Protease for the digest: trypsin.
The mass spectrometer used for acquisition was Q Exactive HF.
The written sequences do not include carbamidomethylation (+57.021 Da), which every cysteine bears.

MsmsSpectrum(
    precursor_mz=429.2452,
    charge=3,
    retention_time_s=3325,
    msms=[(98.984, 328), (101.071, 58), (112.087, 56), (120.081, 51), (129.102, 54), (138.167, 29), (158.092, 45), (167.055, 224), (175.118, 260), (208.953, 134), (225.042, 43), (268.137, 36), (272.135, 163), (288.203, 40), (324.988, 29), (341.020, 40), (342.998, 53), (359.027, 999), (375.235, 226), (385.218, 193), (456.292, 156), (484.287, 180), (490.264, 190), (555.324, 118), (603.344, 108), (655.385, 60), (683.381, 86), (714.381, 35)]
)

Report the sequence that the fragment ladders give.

Precursor neutral mass is 1284.714 Da (m/z 429.2452, charge state 3+).

From a start of water plus a proton (19.018), the y ions read from the C-terminal end:
y1 175.118: +156.100 = R
y2 288.203: +113.085 = L/I
y3 375.235: +87.032 = S
y4 490.264: +115.029 = D
y5 603.344: +113.080 = L/I
Subtracting the last y ion from MH+: 682.38 = a gap, left open

The b series is read from the N-terminus and starts from a proton (1.007):
b2 272.135: +271.128 = possibly D + R
b3 385.218: +113.083 = L/I
b4 484.287: +99.069 = V
b5 555.324: +71.037 = A
b6 683.381: +128.057 = Q

These steps get as far as [gap 271.128]LVAQLDSLR, leaving the gaps open. Read L as L or I.

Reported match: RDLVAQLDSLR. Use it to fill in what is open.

RD weighs 271.128, for the gap of 271.128.
Peptide mass: 1284.715 Da (calculated).

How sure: 0.99
Ions assigned:
mz,ion
175.118,y1
288.203,y2
375.235,y3
490.264,y4
603.344,y5
272.135,b2
385.218,b3
484.287,b4
555.324,b5
683.381,b6
158.092,y1-17
714.381,y6-17
456.292,a4
655.385,a6
101.071,Imm-Q
112.087,Imm-R-17